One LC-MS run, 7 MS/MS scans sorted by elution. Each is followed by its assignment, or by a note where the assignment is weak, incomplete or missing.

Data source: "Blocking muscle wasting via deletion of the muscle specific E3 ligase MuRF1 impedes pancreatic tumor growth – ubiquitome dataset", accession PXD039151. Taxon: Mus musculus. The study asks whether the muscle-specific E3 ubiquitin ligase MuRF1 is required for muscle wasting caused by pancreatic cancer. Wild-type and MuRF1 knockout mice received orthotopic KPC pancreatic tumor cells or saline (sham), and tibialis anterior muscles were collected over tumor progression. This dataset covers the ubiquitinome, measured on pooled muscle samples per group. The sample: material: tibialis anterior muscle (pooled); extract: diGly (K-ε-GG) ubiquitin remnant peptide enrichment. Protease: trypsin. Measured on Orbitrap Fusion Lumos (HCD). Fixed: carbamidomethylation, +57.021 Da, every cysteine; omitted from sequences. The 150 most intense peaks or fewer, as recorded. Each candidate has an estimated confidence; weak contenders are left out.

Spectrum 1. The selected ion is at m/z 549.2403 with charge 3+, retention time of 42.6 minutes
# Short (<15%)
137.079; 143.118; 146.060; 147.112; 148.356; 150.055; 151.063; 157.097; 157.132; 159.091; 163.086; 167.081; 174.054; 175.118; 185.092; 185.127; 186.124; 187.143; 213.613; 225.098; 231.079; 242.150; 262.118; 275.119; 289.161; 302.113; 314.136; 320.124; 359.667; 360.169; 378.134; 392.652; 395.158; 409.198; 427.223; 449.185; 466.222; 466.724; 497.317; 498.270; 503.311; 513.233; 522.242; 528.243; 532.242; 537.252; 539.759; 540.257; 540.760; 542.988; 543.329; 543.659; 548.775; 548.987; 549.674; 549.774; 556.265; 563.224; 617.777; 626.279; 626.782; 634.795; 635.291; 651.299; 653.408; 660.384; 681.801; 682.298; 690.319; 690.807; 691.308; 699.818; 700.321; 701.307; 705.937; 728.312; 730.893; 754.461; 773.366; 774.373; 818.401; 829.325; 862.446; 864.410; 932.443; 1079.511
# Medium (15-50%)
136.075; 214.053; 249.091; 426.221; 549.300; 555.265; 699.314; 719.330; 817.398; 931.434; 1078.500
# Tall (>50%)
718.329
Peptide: TM[Oxidation]EW[Trp->Kynurenin]FNVYEHNR 0.90
Mods: oxidation on M2 and oxidation to kynurenine on W4
Chemical formula: C72H100N20O23S
Theoretical neutral mass: 1644.6991 Da
Matched intensity: 68%
Measured neutral mass: 1644.699 Da
Matched peaks: 718.329 [y5], 555.265 [y4], 426.221 [y3], 719.330 [y5 iso1], 136.075 [Imm-Y], 931.434 [y7], 817.398 [y6], 1078.500 [y8], 249.091 [b2], 699.314 [y10(2+)], 539.759 [y8(2+)], 699.818 [y10(2+) iso1], 1079.511 [y8 iso1], 556.265 [y4 iso1], 932.443 [y7 iso1], 690.807 [y10-17(2+)], 185.092 [b2-64], 540.257 [y8(2+) iso1], 359.667 [y5(2+)], 690.319 [y10-18(2+)], 700.321 [y10(2+) iso2], 175.118 [y1], 302.113 [EW[Trp->Kynurenin]-18 internal], 818.401 [y6 iso1], 289.161 [y2], 691.308 [y10-17(2+) iso1], 626.279 [y9-17(2+)], 540.760 [y8(2+) iso2], 378.134 [b3], 262.118 [FN internal], 409.198 [y6(2+)], 635.291 [y9(2+) iso1], 213.613 [y3(2+)], 634.795 [y9(2+)], 701.307 [y5-17], 427.223 [y3 iso1], 537.252 [y4-18], 829.325 [b6], 320.124 [EW[Trp->Kynurenin] internal], 360.169 [y5(2+) iso1], 626.782 [y9-17(2+) iso1], 231.079 [b2-18], 466.724 [y7(2+) iso1], 159.091 [Imm-W], 466.222 [y7(2+)], 314.136 [b3-64], 137.079 [Imm-Y iso1]

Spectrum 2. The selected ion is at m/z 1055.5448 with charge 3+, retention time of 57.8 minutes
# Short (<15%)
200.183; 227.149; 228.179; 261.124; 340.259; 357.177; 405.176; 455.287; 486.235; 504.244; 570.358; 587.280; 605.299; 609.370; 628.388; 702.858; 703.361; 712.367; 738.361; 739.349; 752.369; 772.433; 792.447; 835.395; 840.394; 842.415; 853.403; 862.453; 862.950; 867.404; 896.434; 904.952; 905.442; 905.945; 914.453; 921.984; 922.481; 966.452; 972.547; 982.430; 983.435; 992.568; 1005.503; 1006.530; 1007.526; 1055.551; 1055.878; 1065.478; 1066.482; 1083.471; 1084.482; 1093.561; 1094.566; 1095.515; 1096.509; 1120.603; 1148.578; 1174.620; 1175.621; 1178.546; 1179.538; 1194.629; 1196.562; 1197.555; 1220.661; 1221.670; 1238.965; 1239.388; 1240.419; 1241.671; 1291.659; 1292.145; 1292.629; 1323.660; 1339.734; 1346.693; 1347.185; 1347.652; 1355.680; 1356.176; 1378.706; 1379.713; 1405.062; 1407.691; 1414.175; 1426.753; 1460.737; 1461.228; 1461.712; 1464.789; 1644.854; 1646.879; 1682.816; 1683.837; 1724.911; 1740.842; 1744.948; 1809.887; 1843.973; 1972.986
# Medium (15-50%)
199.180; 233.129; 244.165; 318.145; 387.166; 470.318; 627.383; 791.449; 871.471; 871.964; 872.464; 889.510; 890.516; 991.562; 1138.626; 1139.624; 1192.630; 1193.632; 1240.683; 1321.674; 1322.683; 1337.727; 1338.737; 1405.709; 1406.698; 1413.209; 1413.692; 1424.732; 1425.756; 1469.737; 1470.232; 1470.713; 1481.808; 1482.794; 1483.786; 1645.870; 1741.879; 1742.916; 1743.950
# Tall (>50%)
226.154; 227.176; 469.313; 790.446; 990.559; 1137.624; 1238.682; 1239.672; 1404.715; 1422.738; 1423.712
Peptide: no peptide assigned
Measured neutral mass: 3163.613 Da

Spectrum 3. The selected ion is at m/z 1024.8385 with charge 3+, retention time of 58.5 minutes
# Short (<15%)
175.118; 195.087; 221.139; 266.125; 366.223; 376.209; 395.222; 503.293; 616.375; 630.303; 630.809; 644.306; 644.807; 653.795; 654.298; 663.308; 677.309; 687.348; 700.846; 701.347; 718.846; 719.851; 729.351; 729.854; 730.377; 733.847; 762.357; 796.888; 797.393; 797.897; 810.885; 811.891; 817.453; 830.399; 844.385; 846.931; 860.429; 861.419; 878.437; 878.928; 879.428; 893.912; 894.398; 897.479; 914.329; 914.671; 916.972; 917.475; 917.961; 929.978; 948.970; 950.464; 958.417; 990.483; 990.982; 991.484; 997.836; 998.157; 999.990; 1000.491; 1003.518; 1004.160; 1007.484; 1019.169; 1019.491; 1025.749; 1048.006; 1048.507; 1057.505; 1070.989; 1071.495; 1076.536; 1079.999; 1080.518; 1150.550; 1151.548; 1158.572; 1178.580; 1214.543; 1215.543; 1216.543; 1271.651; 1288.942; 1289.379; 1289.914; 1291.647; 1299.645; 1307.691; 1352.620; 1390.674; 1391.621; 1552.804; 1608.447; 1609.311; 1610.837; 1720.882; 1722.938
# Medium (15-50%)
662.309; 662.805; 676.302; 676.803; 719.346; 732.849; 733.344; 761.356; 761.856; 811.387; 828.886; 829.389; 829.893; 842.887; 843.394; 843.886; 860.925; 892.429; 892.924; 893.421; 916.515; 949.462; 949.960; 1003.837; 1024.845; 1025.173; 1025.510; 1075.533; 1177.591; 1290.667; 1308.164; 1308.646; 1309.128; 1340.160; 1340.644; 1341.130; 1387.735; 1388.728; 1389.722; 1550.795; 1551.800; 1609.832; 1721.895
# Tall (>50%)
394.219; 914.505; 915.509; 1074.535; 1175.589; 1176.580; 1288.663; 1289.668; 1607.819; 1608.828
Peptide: KAGHPFM[Oxidation]WNEHLGYVLTCPSNLGTGLR picked at isotope +1 0.85 / anything else 0.15
Mods: oxidation on M7
Chemical formula: C137H207N39O38S2
Theoretical neutral mass: 3070.4906 Da
Matched intensity: 56%
Measured neutral mass: 3071.494 Da (M+1 peak)
Matched peaks: 914.505 [y9], 1289.668 [y12 iso1], 1175.589 [y11], 1288.663 [y12], 1608.828 [y15 iso1], 915.509 [y9 iso1], 394.219 [b4], 1074.535 [y10], 1607.819 [y15], 843.394 [b14(2+) iso1], 1609.832 [y15 iso2], 1075.533 [y10 iso1], 892.924 [b15(2+) iso1], 1388.728 [y13 iso1], 1290.667 [y12 iso2], 1387.735 [y13], 842.887 [b14(2+)], 761.856 [b13(2+) iso1], 893.421 [b15(2+) iso2], 892.429 [b15(2+)], 761.356 [b13(2+)], 676.803 [b11(2+) iso1], 1721.895 [y16 iso1], 733.344 [b12(2+) iso1], 1551.800 [y14 iso1], 676.302 [b11(2+)], 1389.722 [y13 iso2], 916.515 [y9 iso2], 1550.795 [y14], 732.849 [b12(2+)], 395.222 [b4 iso1], 762.357 [b13(2+) iso2], 1215.543 [b10 iso1], 1720.882 [y16], 1076.536 [y10 iso2], 1610.837 [y15 iso3], 991.484 [b17-17(2+) iso1], 733.847 [b12(2+) iso2], 948.970 [b16(2+)], 503.293 [y5], 1214.543 [b10], 677.309 [b11(2+) iso2], 1552.804 [y14 iso2], 990.982 [b17-17(2+)], 266.125 [AGH internal], 366.223 [a4], 1071.495 [b18-17(2+) iso1], 1150.550 [b10-64], 990.483 [b17-18(2+)], 817.453 [y8], 897.479 [y9-17], 376.209 [b4-18], 1151.548 [b10-64 iso1], 1057.505 [y10-17], 175.118 [y1], 1271.651 [y12-17], 616.375 [y6], 1070.989 [b18-17(2+)], 1216.543 [b10 iso2], 1158.572 [y11-17]

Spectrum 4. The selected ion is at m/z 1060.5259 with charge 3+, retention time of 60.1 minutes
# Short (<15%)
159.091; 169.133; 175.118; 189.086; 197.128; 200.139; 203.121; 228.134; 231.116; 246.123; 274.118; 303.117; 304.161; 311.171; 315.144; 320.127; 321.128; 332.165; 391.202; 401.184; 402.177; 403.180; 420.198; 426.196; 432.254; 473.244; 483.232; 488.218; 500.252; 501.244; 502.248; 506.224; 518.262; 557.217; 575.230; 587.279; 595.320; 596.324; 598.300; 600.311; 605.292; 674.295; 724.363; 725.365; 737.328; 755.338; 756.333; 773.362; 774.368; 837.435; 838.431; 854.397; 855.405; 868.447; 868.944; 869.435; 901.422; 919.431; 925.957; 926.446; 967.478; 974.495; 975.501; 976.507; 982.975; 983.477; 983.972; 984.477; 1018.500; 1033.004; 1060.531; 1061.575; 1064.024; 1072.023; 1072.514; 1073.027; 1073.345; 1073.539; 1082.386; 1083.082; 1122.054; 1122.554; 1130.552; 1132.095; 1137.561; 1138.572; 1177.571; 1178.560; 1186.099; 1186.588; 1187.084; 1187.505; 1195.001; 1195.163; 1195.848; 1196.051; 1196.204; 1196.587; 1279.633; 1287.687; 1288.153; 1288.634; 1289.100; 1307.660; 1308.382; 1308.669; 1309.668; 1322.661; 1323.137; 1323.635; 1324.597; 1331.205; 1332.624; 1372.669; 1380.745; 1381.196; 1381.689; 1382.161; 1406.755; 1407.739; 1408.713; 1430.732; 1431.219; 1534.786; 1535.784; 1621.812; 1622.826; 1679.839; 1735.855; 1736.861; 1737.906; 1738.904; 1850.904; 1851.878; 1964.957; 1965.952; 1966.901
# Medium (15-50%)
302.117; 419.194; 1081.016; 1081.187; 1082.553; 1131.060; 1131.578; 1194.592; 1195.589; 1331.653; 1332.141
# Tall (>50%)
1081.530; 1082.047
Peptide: STMVVSWQVPVNDGGSQ[Deamidated]VIGYHLEYKER 0.85 / anything else 0.15
Mods: deamidation on Q17
Chemical formula: C141H215N37O45S
Theoretical neutral mass: 3178.5393 Da
Matched intensity: 58%
Measured neutral mass: 3178.556 Da
Matched peaks: 1081.530 [y19(2+)], 1195.589 [y9 iso1], 1194.592 [y9], 1131.060 [y20(2+)], 1331.653 [y23(2+)], 302.117 [b3-18], 419.194 [b4], 1308.669 [y10 iso1], 974.495 [y7], 1307.660 [y10], 1381.689 [y24(2+) iso1], 320.127 [b3], 1736.861 [y15], 1381.196 [y24(2+)], 1186.588 [y21-17(2+)], 983.477 [y17(2+)], 1288.153 [y22(2+)], 868.944 [y15(2+)], 1072.514 [y19-18(2+)], 402.177 [SWQ internal], 1187.084 [y21-17(2+) iso1], 837.435 [y6], 975.501 [y7 iso1], 595.320 [y4], 501.244 [VSWQ internal], 724.363 [y5], 1186.099 [y21-18(2+)], 426.196 [PVND internal], 983.972 [y17(2+) iso1], 315.144 [WQ internal], 391.202 [a4], 518.262 [b5], 1406.755 [y11], 1309.668 [y10 iso2], 420.198 [b4 iso1], 175.118 [y1], 1535.784 [y12], 1137.561 [y8], 274.118 [SW internal], 1323.137 [y23-17(2+)], 1138.572 [y8 iso1], 303.117 [b3-18 iso1], 1965.952 [y17], 1122.554 [y20-18(2+) iso1], 1323.635 [y23-17(2+) iso1], 1622.826 [y13], 1851.878 [y16], 304.161 [y2], 432.254 [y3], 596.324 [y4 iso1], 203.121 [MV-28 internal], 1177.571 [y9-17], 311.171 [PVN internal], 926.446 [y16(2+)], 1033.004 [y18(2+)], 231.116 [MV internal], 401.184 [b4-18], 1679.839 [y14], 1372.669 [y24-17(2+)], 773.362 [b7-18], 725.365 [y5 iso1], 159.091 [Imm-W], 1279.633 [y22-17(2+)], 403.180 [SWQ internal iso1], 1122.054 [y20-18(2+)], 984.477 [y17(2+) iso2], 189.086 [b2], 169.133 [VP-28 internal], 901.422 [b8-18], 502.248 [VSWQ internal iso1], 321.128 [b3 iso1], 1322.661 [y23-18(2+)], 500.252 [b5-18], 200.139 [QV-28 internal], 919.431 [b8], 332.165 [TMV internal], 197.128 [VP internal], 605.292 [b6], 1430.732 [y25(2+)], 1018.500 [b9], 976.507 [y7 iso2], 774.368 [b7-18 iso1], 587.279 [b6-18], 228.134 [QV internal], 246.123 [SW-28 internal]

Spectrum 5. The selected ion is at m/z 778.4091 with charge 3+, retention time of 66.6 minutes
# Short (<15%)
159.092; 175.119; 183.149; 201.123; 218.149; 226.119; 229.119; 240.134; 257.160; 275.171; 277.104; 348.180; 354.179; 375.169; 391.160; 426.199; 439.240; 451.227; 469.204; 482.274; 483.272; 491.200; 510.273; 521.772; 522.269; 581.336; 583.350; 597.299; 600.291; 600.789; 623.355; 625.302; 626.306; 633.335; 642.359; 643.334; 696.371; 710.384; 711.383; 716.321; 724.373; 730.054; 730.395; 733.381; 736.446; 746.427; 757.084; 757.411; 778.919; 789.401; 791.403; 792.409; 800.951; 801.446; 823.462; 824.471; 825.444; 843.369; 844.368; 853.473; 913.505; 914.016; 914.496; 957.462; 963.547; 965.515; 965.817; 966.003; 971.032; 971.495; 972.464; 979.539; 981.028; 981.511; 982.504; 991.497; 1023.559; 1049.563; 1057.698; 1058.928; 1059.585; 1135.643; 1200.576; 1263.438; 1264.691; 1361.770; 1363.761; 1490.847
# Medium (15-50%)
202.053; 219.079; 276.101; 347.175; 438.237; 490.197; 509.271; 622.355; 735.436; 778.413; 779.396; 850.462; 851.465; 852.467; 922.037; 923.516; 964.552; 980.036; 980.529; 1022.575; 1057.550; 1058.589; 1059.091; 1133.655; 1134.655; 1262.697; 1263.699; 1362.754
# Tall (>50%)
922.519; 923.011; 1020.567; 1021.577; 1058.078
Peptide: AM[Oxidation]GVDPQ[Deamidated]QKVELGIDLLAYGAK 0.35 / AM[Oxidation]GVDPQQ[Deamidated]KVELGIDLLAYGAK 0.35 / AM[Oxidation]GVDPQQKVELGIDLLAYGAK picked at isotope +1 0.05 / anything else 0.25
Measured neutral mass: 2332.205 Da
Matched peaks for the leading candidate: 922.519 [y17(2+)], 1058.078 [y20(2+)], 1021.577 [y10 iso1], 1020.567 [y10], 1058.589 [y20(2+) iso1], 850.462 [y8], 1134.655 [y11 iso1], 219.079 [b2], 980.036 [y18(2+)], 851.465 [y8 iso1], 509.271 [y5], 1059.091 [y20(2+) iso2], 438.237 [y4], 1133.655 [y11], 1262.697 [y12], 490.197 [b5], 276.101 [b3], 1022.575 [y10 iso2], 735.436 [y7], 622.355 [y6], 347.175 [a4], 980.529 [y18(2+) iso1], 964.552 [y9 iso1], 852.467 [y8 iso2], 275.171 [y3], 1361.770 [y13], 963.547 [y9], 482.274 [y9(2+)], 736.446 [y7 iso1], 510.273 [y5 iso1], 981.028 [y18(2+) iso2], 375.169 [b4], 1200.576 [b11], 426.199 [b5-64], 623.355 [y6 iso1], 971.495 [y18-17(2+)], 1059.585 [y20(2+) iso3], 439.240 [y4 iso1], 201.123 [y2-17], 913.505 [y17-18(2+)], 491.200 [b5 iso1], 853.473 [y8 iso3], 1049.563 [y20-17(2+)], 972.464 [b9], 257.160 [y3-18], 971.032 [y18-18(2+)], 229.119 [VE internal], 277.104 [b3 iso1], 218.149 [y2], 348.180 [a4 iso1], 801.446 [y15-17(2+) iso1], 733.381 [b14-18(2+)], 800.951 [y15-17(2+)]

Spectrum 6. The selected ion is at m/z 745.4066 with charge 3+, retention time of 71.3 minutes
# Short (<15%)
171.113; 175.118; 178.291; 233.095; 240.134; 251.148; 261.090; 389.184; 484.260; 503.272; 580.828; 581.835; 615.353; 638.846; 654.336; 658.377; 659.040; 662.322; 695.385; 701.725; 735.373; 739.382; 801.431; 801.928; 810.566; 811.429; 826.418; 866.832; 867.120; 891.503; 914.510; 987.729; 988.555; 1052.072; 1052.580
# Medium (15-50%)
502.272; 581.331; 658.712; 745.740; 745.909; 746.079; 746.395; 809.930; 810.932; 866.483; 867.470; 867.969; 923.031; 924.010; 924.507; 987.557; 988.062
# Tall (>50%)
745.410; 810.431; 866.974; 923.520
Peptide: MEKLLETIDQ[Deamidated]LQLEFARR 0.40 / MEKLLETIDQLQ[Deamidated]LEFARR 0.40 / MEKLLETIDQLQLEFARR picked at isotope +1 0.10
Measured neutral mass: 2233.198 Da
Matched peaks for the leading candidate: 866.974 [y14(2+)], 923.520 [y15(2+)], 810.431 [y13(2+)], 867.470 [y14(2+) iso1], 987.557 [y16(2+)], 658.712 [y16(3+)], 810.932 [y13(2+) iso1], 988.062 [y16(2+) iso1], 867.969 [y14(2+) iso2], 581.331 [y9(2+)], 502.272 [b4], 1052.072 [y17(2+)], 988.555 [y16(2+) iso2], 1052.580 [y17(2+) iso1], 659.040 [y16(3+) iso1], 801.431 [y13-18(2+)], 503.272 [b4 iso1], 175.118 [y1], 811.429 [y13(2+) iso2], 261.090 [b2], 233.095 [a2], 581.835 [y9(2+) iso1], 484.260 [b4-18], 914.510 [y15-18(2+)], 739.382 [precursor-18(3+)], 615.353 [b5], 389.184 [b3], 638.846 [y10(2+)], 801.928 [y13-18(2+) iso1], 701.725 [y17(3+)], 695.385 [y11(2+)]

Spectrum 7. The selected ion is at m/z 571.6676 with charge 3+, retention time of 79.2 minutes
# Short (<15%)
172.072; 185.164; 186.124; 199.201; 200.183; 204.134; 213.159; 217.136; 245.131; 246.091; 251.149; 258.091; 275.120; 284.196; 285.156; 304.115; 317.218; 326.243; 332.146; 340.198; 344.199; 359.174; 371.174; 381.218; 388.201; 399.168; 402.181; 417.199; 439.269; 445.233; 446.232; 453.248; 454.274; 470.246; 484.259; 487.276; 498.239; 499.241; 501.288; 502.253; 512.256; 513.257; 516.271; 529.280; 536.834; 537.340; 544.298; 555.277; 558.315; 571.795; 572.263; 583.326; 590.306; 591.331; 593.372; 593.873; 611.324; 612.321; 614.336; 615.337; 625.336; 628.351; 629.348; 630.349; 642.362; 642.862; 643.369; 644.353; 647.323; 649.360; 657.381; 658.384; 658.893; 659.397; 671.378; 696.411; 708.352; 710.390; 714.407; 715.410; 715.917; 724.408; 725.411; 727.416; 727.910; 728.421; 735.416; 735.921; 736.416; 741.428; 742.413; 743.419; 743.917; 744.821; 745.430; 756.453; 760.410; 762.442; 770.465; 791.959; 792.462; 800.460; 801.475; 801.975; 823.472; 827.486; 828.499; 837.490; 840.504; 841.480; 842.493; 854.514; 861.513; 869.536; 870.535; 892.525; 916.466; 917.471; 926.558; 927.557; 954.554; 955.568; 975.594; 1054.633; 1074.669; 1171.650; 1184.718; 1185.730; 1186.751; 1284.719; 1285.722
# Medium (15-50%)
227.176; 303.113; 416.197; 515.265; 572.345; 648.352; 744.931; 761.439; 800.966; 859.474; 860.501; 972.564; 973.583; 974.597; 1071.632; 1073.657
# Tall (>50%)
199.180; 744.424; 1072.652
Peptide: LLGN[Ammonia-loss]M[Oxidation]IVIVLGHHLGK 0.75 / anything else 0.25
Measured neutral mass: 1711.981 Da
Matched peaks: 199.180 [a2], 744.424 [y7-17], 1072.652 [y10], 973.583 [y9], 860.501 [y8], 761.439 [y7], 648.352 [y6], 227.176 [b2], 1073.657 [y10 iso1], 1185.730 [y11], 745.430 [y7-17 iso1], 200.183 [a2 iso1], 743.917 [y14(2+)], 454.274 [y4], 649.360 [y6 iso1], 593.372 [y11(2+)], 762.442 [y7 iso1], 536.834 [y10(2+)], 1074.669 [y10 iso2], 591.331 [y5], 204.134 [y2], 317.218 [y3], 537.340 [y10(2+) iso1], 332.146 [GHH internal], 593.873 [y11(2+) iso1], 326.243 [IVI internal], 800.460 [y15(2+)], 381.218 [b4], 284.196 [b3], 186.124 [y2-18]